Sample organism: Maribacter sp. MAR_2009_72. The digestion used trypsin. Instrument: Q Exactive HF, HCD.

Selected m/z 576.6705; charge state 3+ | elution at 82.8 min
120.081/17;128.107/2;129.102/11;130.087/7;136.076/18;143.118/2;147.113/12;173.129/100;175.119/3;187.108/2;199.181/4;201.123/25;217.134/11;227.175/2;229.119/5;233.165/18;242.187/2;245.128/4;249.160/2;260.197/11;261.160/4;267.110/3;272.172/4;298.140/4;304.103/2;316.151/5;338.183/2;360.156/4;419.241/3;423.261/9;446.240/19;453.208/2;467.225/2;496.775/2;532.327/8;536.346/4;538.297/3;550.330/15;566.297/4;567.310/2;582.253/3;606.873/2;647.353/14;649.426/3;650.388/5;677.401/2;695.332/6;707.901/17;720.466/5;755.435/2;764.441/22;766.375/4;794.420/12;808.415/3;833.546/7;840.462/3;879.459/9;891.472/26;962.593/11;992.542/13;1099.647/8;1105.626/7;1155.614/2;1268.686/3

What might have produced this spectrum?
SLIDSLHELALLYLK (0.99)

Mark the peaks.
- 173.129: a2
- 201.123: b2
- 764.441: y13^2
- 136.076: imm Y
- 707.901: y12^2
- 550.330: y9^2
- 147.113: y1
- 962.593: y8
- 260.197: y2
- 129.102: y1-H2O
- 423.261: y3
- 1099.647: y9
- 130.087: y1-NH3
- 833.546: y7
- 650.388: y11^2
- 229.119: int ID
- 316.151: int IDS
- 720.466: y6
- 199.181: int LI-CO
- 536.346: y4
- 298.140: int IDS-H2O
- 649.426: y5
- 267.110: int HE
- 242.187: y2-H2O
- 453.208: int DSLH
- 755.435: y13-H2O^2
- 227.175: int LI
- 606.873: y10^2
- 338.183: int SLH
- 467.225: int SLHE

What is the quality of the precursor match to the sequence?
Against the calculated m/z of 576.6696, the error is +1.6 ppm.

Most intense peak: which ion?
That's a2 at m/z 173.129, in other words the first 2 residues (SL), charge 1+, minus CO.

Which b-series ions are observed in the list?
b2.

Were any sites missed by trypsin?
There are none.